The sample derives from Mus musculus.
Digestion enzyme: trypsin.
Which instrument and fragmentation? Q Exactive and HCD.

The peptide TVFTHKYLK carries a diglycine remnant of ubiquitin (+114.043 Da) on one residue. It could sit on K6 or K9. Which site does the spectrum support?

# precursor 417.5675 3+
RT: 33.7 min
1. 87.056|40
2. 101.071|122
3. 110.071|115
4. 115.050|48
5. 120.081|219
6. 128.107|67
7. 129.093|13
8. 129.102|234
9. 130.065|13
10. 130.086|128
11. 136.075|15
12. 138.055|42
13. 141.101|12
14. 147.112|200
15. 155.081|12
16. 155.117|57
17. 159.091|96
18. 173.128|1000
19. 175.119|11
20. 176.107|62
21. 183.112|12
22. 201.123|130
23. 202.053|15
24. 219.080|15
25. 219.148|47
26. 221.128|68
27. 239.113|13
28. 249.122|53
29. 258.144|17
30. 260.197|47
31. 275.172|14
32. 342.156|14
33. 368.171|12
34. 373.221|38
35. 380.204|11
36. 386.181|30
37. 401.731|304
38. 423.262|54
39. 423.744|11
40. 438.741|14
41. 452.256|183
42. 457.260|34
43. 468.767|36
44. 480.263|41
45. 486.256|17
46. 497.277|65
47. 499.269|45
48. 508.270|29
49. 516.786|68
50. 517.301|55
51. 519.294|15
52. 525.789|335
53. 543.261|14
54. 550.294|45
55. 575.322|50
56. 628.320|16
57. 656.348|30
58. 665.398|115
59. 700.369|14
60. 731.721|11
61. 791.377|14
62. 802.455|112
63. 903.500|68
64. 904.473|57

Placement on K6 fits y1 at 147.112, y2 at 260.197 and y3 at 423.262; placement on K9 does not. Localized to K6: TVFTHK[+114.0429]YLK.

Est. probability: 99%
Fragment annotation: 173.128: a2 | 525.789: y7(2+) | 401.731: y5(2+) | 129.102: y1-H2O | 120.081: imm F | 147.112: y1 | 452.256: y6(2+) | 201.123: b2 | 130.086: y1-NH3 | 665.398: y4 | 110.071: imm H | 802.455: y5 | 903.500: y6 | 221.128: int(FT-CO) | 516.786: y7-H2O(2+) | 423.262: y3 | 249.122: int(FT) | 575.322: y8(2+) | 260.197: y2 | 656.348: int(HK[+114.0429]YL) | 386.181: int(FTH) | 628.320: int(FTHK[+114.0429]) | 519.294: int(K[+114.0429]YL) | 136.075: imm Y | 239.113: int(TH) | 368.171: int(FTH-H2O) | 183.112: b2-H2O | 380.204: int(HK[+114.0429])